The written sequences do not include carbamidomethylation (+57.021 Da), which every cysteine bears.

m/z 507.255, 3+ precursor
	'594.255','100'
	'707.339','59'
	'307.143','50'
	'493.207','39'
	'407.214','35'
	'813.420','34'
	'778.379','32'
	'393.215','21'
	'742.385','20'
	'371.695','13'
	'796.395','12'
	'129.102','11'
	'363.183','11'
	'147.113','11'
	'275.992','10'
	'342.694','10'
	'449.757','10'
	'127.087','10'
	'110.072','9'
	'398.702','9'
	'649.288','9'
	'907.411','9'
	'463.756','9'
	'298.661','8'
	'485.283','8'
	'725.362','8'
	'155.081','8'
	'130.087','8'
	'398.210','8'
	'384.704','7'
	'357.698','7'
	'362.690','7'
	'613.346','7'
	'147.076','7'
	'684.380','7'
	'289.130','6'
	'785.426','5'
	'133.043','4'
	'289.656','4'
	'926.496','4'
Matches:
1) KRAEQEALTGECK (0.99)
Calculated monoisotopic mass: 1518.7460 Da
Intensity explained: 81%
Protein match: Cyclic AMP-dependent transcription factor ATF-4 (ATF4, P18848)
Species: Homo sapiens
Observed mass: 1518.743 Da
Order not shown by the fragments: K1-E4, G10-E11
Peak assignments: y1-H2O+ at 129.102; y1-NH3+ at 130.087; imm(C(cam)) at 133.043; y1+ at 147.113; y2-H2O+ at 289.130; b5-NH3++ at 298.661; y2+ at 307.143; b6-H2O++ at 362.690; b6-NH3++ at 363.183; b6++ at 371.695; b7-H2O++ at 398.210; b7-NH3++ at 398.702; b7++ at 407.214; b8++ at 463.756; b4+ at 485.283; y4+ at 493.207; y5+ at 594.255; b5+ at 613.346; y6+ at 707.339; b6-NH3+ at 725.362; b6+ at 742.385; y7+ at 778.379; a7+ at 785.426; b7-NH3+ at 796.395; b7+ at 813.420; y8+ at 907.411; b8+ at 926.496

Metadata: The sample material stems from Homo sapiens. Sample conditions: strain: U2OS; treatment: hydroxyurea; time: 24 h; extract: His10-SUMO-2 conjugate purification (denaturing). Cleavage enzyme: trypsin. Tandem mass spectra were obtained by HCD.